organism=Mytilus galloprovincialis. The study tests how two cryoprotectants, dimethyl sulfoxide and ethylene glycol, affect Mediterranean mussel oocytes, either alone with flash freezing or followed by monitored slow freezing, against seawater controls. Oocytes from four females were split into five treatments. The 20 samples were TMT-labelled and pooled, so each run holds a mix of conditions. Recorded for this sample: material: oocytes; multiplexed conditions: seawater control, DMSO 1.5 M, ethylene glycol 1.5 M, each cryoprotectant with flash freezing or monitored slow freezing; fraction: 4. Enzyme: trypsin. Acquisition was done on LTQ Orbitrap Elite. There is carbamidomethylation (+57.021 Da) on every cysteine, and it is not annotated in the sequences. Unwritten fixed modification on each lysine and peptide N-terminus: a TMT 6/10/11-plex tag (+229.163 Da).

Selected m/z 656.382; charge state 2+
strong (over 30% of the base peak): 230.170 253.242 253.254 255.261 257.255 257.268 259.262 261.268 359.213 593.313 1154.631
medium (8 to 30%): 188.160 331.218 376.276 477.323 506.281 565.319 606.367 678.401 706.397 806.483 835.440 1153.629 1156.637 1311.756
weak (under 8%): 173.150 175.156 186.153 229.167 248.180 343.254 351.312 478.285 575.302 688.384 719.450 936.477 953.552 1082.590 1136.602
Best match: EFSIETK
Est. probability: 99%
Modifications: only the fixed ones
Molecular formula: C54[13C]8H100N10[15N]2O18
Calculated monoisotopic mass: 1310.7488 Da
Matched intensity: 33%
Bond coverage: 6 of 6
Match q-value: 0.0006
Protein match: Translocation protein SEC63 (MGAL_10B074798, A0A8B6FRU4)
Position in protein: 649-655
Species: Mytilus galloprovincialis
Residues the ladder does not order: none
Peak identities: intact tag = 230.170 | b1 = 359.213 | b3 = 593.313 | p = 1311.756 | a1 = 331.218 | y2 = 477.323 | y1 = 376.276 | b2 = 506.281 | b5 = 835.440 | y3 = 606.367 | b4 = 706.397 | a4 = 678.401 | y5 = 806.483 | a3 = 565.319 | a2 = 478.285 | y4 = 719.450 | y6 = 953.552 | b3-H2O = 575.302 | b4-H2O = 688.384